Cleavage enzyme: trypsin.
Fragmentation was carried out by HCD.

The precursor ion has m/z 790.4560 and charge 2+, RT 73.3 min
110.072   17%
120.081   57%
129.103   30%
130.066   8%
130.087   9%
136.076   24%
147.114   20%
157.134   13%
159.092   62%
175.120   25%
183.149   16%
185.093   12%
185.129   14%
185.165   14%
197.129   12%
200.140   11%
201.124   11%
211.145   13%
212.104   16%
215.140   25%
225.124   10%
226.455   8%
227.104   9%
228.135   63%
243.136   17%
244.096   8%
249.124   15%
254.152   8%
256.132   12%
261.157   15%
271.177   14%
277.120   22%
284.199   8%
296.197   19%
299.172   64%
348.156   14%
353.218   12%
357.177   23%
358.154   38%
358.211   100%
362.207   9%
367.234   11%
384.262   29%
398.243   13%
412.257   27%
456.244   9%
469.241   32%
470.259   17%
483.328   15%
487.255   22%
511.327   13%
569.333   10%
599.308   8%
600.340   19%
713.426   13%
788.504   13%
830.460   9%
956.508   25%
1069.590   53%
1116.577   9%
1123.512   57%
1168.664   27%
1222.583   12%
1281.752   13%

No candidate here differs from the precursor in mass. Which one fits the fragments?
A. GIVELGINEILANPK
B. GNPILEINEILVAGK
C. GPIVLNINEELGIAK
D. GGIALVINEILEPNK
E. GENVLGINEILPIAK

Answer: D
Count the b and y ions that match: 3 for A, 1 for B, 3 for C, 14 for D and 1 for E.

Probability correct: 99%
Explained peaks:
129.103  y1-H2O
130.087  y1-NH3
147.114  y1
200.140  a3
228.135  b3
261.157  y2
271.177  a4
284.199  int. ALV
299.172  b4
357.177  int. INE
358.211  y3
384.262  a5
412.257  b5
456.244  int. VINE
469.241  y4-H2O
487.255  y4
511.327  b6
600.340  y5
713.426  y6
956.508  y8
1069.590  y9
1168.664  y10
1281.752  y11